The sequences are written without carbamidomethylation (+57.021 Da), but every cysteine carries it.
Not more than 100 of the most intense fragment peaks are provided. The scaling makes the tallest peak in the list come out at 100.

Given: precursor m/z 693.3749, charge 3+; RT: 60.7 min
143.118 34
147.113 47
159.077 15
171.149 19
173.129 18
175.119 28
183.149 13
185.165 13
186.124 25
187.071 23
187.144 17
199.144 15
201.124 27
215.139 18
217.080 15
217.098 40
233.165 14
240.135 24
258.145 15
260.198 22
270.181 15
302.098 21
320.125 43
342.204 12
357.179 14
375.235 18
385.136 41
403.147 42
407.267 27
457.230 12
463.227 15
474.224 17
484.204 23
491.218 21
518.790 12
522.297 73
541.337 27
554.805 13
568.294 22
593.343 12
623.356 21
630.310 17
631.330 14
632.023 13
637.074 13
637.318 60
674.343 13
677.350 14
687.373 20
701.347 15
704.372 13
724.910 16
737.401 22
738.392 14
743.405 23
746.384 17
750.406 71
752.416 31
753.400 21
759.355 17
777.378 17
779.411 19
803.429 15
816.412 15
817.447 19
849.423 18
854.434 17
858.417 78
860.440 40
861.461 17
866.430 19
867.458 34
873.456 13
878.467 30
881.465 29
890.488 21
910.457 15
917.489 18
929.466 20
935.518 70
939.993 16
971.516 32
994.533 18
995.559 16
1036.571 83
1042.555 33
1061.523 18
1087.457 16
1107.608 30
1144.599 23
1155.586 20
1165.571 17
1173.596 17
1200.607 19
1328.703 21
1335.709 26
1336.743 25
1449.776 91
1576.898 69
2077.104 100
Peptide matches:
  AN(+0.98)DTVKIDLATGKIDDFIK 98%
Formula: C92H152N22O32
Theoretical neutral mass: 2077.0943 Da
Neutral mass: 2077.103 Da
Order not shown by the fragments: A1-N2
Ions assigned: y1 147.11; a2 159.08; b2 187.07; y2 260.20; b3 302.10; internal-IDL 342.20; b4-H2O 385.14; b4 403.15; y3 407.27; b5-H2O 484.20; internal-IDDF 491.22; y9++ 518.79; y4 522.30; b6 630.31; y5 637.32; precursor-H2O+++ 687.37; y13++ 724.91; b7 743.41; y6 750.41; b8 858.42; y7-NH3 861.46; y8 935.52; b9 971.52; y9 1036.57; b10 1042.56; y10 1107.61; b12 1200.61; b13 1328.70; y12 1335.71; y14 1576.90

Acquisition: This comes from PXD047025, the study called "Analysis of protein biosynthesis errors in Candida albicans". Sample from Candida albicans. The study develops mass spectrometry and bioinformatics pipelines to detect low-level amino acid misincorporation across the Candida albicans proteome. It compares a wild-type strain with an engineered strain that misincorporates leucine at high levels at CUG codons. Each lysate was split into 8 gel fractions, and the fractions were reinjected using exclusion lists. Recorded for this sample: strain: T0; genotype: wild type; material: cells; medium: YPD; time: exponential phase (OD 1.0-1.5). Protease: trypsin. These spectra were measured on Q Exactive.